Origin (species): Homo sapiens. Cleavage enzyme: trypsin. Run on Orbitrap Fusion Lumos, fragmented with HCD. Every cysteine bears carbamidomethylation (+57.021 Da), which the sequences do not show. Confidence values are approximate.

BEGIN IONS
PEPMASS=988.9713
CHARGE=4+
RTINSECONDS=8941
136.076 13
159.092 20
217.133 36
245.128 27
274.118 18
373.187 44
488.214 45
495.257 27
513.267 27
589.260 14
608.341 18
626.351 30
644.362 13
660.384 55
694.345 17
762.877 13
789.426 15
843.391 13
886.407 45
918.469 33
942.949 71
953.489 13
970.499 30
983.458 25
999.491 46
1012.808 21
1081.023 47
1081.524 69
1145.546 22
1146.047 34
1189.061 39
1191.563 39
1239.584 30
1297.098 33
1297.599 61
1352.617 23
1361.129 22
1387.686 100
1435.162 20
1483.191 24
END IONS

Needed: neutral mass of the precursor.
The expression (m/z − 1.00728) × 4 evaluates to 3951.856 Da.

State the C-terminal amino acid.
Arginine, symbol R.

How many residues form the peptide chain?
34 residues.

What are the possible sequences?
#1 LSQTTISWAPFQDTSEYIISCHPVGTDEEPLQFR (almost certain, 99%)

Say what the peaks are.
[(1387.686, "y12"), (942.949, "y16²⁺"), (1081.524, "y18²⁺ 13C"), (1297.599, "y22²⁺ 13C"), (660.384, "y5"), (1081.023, "y18²⁺"), (999.491, "y17²⁺"), (886.407, "y15²⁺"), (488.214, "int PFQD"), (373.187, "int PFQ"), (1191.563, "y10"), (1189.061, "y20²⁺"), (217.133, "int PF-CO"), (1146.047, "y19²⁺ 13C"), (918.469, "y7"), (1297.098, "y22²⁺"), (970.499, "b9-H2O"), (626.351, "b6-H2O"), (1239.584, "y21²⁺"), (245.128, "int PF"), (513.267, "b5-H2O"), (1483.191, "y25²⁺"), (1352.617, "y23-NH3²⁺"), (1145.546, "y19²⁺"), (1361.129, "y23²⁺"), (1012.808, "y26³⁺"), (159.092, "immonium W"), (274.118, "int SW"), (694.345, "y12²⁺"), (789.426, "y6"), (589.260, "int PFQDT"), (644.362, "b6"), (762.877, "y13²⁺"), (136.076, "immonium Y")]

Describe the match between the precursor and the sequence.
The calculated m/z is 988.9729, so the error is -1.6 ppm.

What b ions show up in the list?
b6.

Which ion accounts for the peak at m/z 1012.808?
The peak at m/z 1012.808 is the ion y26³⁺, which here means the last 26 residues (APFQDTSEYIISCHPVGTDEEPLQFR), charge 3+.